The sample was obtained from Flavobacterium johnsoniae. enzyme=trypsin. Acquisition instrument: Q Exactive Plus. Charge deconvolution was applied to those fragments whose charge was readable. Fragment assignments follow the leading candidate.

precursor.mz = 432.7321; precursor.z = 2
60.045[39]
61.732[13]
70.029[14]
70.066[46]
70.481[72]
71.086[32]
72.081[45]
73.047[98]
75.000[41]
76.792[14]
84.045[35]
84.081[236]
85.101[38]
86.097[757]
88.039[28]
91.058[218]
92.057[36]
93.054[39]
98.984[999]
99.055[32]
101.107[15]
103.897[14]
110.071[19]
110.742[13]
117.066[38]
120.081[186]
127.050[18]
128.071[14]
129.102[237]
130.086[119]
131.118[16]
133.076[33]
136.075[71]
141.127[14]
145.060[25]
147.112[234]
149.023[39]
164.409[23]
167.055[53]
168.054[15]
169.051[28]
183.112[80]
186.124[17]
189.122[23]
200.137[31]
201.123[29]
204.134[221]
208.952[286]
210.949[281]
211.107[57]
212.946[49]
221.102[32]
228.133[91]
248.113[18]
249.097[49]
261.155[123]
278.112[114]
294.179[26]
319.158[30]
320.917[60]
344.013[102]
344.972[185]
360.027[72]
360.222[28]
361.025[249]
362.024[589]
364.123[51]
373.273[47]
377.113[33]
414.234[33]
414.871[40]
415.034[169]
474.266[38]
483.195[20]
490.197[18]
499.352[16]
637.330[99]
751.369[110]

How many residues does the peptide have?
Length: 7 residues.

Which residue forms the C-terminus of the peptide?
That is lysine (K).

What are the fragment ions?
147.112 = y1 | 261.155 = y2 | 360.222 = y3 | 474.266 = y4 | 637.330 = y5 | 751.369 = y6 | 228.133 = b2 | 129.102 = y1-H2O | 130.086 = y1-NH3 | 211.107 = b2-NH3 | 200.137 = a2 | 72.081 = V immonium | 84.081 = K-NH3 immonium | 86.097 = L/I immonium | 101.107 = K immonium | 136.075 = Y immonium

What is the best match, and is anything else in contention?
1) LNYNVNK (confidence 0.99)

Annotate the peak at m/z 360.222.
You are looking at y3 at m/z 360.222, which corresponds to the last 3 residues (VNK), charge 1+.

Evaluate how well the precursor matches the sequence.
Calc. m/z 432.7323, error -0.5 ppm.

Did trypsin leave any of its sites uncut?
No missed sites.